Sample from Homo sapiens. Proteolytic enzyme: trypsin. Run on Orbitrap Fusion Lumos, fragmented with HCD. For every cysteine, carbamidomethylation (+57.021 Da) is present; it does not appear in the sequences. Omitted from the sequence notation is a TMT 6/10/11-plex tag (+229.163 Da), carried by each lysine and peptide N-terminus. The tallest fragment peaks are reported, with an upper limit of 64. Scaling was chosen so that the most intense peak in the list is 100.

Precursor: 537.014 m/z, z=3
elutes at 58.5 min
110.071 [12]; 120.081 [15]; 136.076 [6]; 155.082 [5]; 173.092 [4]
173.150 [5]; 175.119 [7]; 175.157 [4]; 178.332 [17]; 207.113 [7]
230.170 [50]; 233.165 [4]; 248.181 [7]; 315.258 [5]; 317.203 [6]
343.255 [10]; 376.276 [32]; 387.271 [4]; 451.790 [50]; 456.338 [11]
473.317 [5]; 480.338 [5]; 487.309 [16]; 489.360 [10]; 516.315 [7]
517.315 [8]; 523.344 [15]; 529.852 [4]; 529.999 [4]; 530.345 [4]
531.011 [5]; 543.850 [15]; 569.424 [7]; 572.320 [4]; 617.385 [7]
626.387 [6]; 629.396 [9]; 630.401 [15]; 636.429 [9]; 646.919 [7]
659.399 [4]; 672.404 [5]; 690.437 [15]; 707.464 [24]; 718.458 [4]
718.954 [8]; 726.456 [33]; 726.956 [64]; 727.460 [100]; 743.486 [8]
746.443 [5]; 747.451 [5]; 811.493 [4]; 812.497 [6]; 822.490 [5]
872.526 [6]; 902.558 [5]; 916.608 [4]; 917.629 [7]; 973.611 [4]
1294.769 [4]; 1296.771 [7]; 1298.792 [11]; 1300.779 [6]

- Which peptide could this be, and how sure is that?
  SLKDALFK (firm, 99%)

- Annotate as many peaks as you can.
  120.081 immonium F, 230.170 whole tag, 317.203 b1, 376.276 y1, 451.790 b4^2, 487.309 b5^2, 523.344 y2, 531.011 precursor-18^3, 543.850 b6^2, 617.385 b7^2, 636.429 y3, 646.919 y7^2, 690.437 y4-17, 707.464 y4, 822.490 y5, 973.611 b5

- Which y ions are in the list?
  y1, y2, y3, y4, y5 and y7.

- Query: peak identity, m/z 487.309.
  m/z: 487.309 | Ion: b5^2 | Description: the first 5 residues (SLKDA), charge 2+

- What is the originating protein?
  Ubiquitin carboxyl-terminal hydrolase 8 (USP8, P40818), residues 276 to 283.